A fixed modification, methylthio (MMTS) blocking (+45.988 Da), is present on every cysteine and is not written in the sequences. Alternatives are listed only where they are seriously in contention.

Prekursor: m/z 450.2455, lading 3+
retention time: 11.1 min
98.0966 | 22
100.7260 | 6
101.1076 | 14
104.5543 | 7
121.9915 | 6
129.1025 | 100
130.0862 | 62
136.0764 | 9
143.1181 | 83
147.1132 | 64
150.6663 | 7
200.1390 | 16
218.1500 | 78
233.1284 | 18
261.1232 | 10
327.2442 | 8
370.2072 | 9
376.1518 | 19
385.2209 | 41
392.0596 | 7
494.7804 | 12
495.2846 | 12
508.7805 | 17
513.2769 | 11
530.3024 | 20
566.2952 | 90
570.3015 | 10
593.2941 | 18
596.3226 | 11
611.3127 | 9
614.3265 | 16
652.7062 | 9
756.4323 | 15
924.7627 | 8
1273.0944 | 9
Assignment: RIDQTK(+14.02)PYDAK [0.90]
Modified residues: methylation on K6
Molecular formula: C59H97N17O19
Theoretical neutral mass: 1347.7147 Da
Explained intensity: 71%
Bonds covered: 7 of 10
Species: Diaphorina citri
Precursor neutral mass: 1347.715 Da
Order not shown by the fragments: R1-D3, P7-Y8
Assigned peaks:
98.0966 | 22 "n/a"
100.7260 | 6 "n/a"
101.1076 | 14 "immonium K"
104.5543 | 7 "n/a"
121.9915 | 6 "n/a"
129.1025 | 100 "y1-H2O"
130.0862 | 62 "y1-NH3"
136.0764 | 9 "immonium Y"
143.1181 | 83 "n/a"
147.1132 | 64 "y1"
150.6663 | 7 "n/a"
200.1390 | 16 "y2-H2O"
218.1500 | 78 "y2"
233.1284 | 18 "internal-PY-CO"
261.1232 | 10 "internal-PY"
327.2442 | 8 "n/a"
370.2072 | 9 "b6-NH3^2"
376.1518 | 19 "internal-PYD"
385.2209 | 41 "b3"
392.0596 | 7 "n/a"
494.7804 | 12 "n/a"
495.2846 | 12 "n/a"
508.7805 | 17 "b8^2"
513.2769 | 11 "b4"
530.3024 | 20 "n/a"
566.2952 | 90 "b9^2"
570.3015 | 10 "n/a"
593.2941 | 18 "y5"
596.3226 | 11 "n/a"
611.3127 | 9 "n/a"
614.3265 | 16 "b5"
652.7062 | 9 "n/a"
756.4323 | 15 "b6"
924.7627 | 8 "n/a"
1273.0944 | 9 "n/a"

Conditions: This sample is of Diaphorina citri origin. The study compares protein profiles of blue and non-blue (gray and yellow) color morphs of the Asian citrus psyllid, which differ in flight capacity and in how efficiently they transmit the Huanglongbing-associated bacterium. It also asks how infection with that bacterium changes the abundance of immunity-related proteins in each morph. Digestion protease: trypsin. For these measurements the instrument was Q Exactive.